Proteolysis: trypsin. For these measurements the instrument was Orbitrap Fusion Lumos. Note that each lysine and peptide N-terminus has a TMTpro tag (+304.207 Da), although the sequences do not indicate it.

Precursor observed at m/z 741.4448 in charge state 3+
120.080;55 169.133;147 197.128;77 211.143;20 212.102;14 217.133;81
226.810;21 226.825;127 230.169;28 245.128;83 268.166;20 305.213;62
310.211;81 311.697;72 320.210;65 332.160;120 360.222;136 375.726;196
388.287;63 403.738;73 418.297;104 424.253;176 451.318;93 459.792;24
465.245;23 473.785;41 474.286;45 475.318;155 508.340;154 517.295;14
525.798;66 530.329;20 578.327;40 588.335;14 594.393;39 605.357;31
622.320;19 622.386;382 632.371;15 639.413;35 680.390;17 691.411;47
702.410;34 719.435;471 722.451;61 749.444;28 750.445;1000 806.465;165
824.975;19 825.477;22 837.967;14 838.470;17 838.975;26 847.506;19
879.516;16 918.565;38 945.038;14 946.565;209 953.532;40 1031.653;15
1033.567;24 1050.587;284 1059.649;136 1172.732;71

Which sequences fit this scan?
LGFQPVLLPFSPNGK
ID confidence: very high
Other possibilities: n/a

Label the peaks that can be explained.
b4 = 750.445 | y4 = 719.435 | b3 = 622.386 | y7 = 1050.587 | b6 = 946.565 | y5 = 806.465 | b2 = 475.318 | y2 = 508.340 | internal PV-CO = 169.133 | b7 = 1059.649 | y4^2 = 360.222 | internal PFS = 332.160 | b1 = 418.297 | y1 = 451.318 | internal PF = 245.128 | internal PVL = 310.211 | internal PF-CO = 217.133 | internal PV = 197.128 | y5^2 = 403.738 | y3^2 = 311.697 | b8 = 1172.732 | y7^2 = 525.798 | cleaved tag = 305.213 | a4 = 722.451 | immonium F = 120.080 | y6 = 953.532 | a3 = 594.393 | a6 = 918.565 | y4-NH3 = 702.410 | y3-NH3 = 605.357 | y7-NH3 = 1033.567 | internal LP = 211.143 | a7 = 1031.653 | internal PN = 212.102